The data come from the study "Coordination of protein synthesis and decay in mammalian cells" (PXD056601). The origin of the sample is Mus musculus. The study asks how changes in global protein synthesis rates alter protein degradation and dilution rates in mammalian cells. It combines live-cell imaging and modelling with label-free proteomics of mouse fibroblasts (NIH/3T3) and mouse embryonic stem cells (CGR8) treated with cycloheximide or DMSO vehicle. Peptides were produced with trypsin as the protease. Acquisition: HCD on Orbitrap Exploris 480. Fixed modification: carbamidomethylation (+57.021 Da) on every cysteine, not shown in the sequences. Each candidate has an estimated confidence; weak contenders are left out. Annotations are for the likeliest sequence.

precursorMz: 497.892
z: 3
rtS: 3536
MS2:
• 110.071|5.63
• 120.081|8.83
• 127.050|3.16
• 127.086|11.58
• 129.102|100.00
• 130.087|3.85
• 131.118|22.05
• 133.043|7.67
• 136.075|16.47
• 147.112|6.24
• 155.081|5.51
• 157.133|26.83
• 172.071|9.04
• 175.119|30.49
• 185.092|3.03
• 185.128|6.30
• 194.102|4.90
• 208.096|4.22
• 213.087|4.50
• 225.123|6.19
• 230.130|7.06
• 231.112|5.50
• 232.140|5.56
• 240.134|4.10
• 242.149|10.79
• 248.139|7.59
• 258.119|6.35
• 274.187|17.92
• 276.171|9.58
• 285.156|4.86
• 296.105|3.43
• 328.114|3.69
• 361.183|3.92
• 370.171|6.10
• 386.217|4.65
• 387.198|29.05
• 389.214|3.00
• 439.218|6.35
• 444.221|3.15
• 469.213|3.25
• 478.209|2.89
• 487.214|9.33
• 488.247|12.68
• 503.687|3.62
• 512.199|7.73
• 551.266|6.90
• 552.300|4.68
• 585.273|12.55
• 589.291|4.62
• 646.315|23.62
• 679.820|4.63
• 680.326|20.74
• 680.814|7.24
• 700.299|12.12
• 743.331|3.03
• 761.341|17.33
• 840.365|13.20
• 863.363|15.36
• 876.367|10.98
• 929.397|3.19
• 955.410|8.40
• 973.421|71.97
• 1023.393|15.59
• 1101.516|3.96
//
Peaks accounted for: 175.119 is y1, 157.133 is a2, 136.075 is imm. Y, 1023.393 is y8, 863.363 is y7, 585.273 is y5, 700.299 is y6, 242.149 is b3, 512.199 is y8^2, 133.043 is imm. C(cam), 185.128 is b2, 110.071 is imm. H, 232.140 is y2, 285.156 is int LGN, 361.183 is y3, 503.687 is y8-NH3^2
Plausible peptides:
* ALGNICYDSHEGR [0.99]
Elemental formula: C61H94N20O22S; Calculated monoisotopic mass: 1490.6572 Da; Matched intensity: 25%; Backbone bonds with an ion: 9 of 12; From protein: Rap1 GTPase-GDP dissociation stimulator 1 (Rap1gds1, E9Q912); Organism: Mus musculus; Precursor neutral mass: 1490.654 Da
Probable co-eluting peptide: IQFKPDDGTTPDR (3+, m/z 497.25): 387.198 is y3, 488.247 is y4, 589.291 is y5, 646.315 is y6, 761.341 is y7, 876.367 is y8, 973.421 is y9, 1101.516 is y10